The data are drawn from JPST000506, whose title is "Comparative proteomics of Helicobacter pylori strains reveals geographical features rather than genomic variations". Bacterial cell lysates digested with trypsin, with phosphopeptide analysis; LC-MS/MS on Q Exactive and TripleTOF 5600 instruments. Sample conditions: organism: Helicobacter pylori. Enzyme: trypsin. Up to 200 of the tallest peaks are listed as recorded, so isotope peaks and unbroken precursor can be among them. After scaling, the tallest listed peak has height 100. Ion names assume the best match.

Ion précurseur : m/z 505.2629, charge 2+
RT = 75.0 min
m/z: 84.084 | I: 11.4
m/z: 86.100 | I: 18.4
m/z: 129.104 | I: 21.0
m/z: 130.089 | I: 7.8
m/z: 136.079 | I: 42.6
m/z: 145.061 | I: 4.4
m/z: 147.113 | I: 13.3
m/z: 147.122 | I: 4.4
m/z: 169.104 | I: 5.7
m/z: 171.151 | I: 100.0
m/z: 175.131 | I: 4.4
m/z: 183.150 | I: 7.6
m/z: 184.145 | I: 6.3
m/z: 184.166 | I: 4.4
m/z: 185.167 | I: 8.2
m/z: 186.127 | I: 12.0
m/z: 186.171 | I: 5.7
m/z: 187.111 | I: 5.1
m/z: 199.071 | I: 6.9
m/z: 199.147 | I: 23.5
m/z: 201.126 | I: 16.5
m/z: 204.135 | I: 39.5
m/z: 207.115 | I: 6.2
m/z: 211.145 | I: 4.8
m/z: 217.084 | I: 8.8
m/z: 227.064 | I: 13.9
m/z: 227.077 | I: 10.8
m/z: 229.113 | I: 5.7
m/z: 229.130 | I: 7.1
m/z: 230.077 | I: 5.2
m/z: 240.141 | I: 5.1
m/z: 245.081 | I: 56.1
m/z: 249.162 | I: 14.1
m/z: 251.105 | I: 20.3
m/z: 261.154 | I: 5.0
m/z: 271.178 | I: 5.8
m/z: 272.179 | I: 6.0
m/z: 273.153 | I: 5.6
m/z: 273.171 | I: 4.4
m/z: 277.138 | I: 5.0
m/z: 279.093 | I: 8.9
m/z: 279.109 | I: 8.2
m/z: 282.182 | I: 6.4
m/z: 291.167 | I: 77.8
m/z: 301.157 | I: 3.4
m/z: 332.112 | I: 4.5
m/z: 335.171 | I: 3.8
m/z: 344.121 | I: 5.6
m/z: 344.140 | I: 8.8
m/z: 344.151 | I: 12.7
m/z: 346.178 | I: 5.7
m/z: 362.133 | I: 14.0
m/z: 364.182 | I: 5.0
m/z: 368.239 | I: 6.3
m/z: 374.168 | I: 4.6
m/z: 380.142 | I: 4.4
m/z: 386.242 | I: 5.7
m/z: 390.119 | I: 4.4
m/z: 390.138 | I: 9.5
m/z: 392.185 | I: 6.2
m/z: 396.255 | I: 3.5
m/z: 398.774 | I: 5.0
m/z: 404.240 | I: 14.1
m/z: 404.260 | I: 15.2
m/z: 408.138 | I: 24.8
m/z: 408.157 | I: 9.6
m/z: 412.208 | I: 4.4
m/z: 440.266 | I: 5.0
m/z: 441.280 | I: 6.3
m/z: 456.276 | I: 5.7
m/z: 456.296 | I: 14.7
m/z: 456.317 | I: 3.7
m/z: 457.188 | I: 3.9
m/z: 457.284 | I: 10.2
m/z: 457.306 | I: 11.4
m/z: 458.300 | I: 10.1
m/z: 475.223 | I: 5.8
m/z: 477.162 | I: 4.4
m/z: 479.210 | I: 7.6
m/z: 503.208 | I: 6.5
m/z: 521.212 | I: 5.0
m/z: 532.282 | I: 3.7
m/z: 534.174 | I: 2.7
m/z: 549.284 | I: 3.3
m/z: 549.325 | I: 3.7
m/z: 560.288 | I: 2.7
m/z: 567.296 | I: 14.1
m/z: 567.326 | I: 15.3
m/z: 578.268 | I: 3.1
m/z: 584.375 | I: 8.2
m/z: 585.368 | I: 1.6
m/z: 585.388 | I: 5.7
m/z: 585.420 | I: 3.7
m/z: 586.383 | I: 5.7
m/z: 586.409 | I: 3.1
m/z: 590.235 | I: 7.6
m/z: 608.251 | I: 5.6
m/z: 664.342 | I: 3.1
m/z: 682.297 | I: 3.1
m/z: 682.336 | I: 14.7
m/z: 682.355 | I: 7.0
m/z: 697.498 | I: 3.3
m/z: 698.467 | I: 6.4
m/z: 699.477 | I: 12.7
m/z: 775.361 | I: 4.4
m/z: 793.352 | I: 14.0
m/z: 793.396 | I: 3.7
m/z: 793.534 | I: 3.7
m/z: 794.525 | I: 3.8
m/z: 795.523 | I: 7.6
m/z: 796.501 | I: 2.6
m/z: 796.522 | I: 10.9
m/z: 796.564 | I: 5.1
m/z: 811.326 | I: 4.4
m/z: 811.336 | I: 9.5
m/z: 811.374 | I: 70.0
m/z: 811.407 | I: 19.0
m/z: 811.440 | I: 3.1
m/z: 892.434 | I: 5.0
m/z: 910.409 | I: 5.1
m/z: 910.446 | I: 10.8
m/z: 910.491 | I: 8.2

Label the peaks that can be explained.
171.151 (a2+) | 291.167 (y3+) | 811.374 (y7+) | 204.135 (y2+) | 408.138 (int EDY) | 199.147 (b2+) | 129.104 (y1-H2O+) | 682.336 (y6+) | 147.113 (y1+) | 910.446 (y8+) | 130.089 (y1-NH3+) | 479.210 (int DYLS) | 392.185 (int DYL) | 386.242 (y4-H2O+) | 273.153 (y3-H2O+) | 187.111 (y2-NH3+) | 892.434 (y8-H2O+) | 664.342 (y6-H2O+)

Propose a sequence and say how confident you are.
VVEDYLSGK
Posterior probability: 99%

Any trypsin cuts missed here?
Missed cleavages: none.

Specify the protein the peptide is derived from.
ATP synthase gamma chain (atpG, P56082, Helicobacter pylori), residues 164 to 172.

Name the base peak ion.
The ion a2+ gives the peak at m/z 171.151; it corresponds to the first 2 residues (VV), charge 1+, minus CO.

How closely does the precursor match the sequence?
Theoretical m/z = 505.2637, thus error = -1.5 ppm.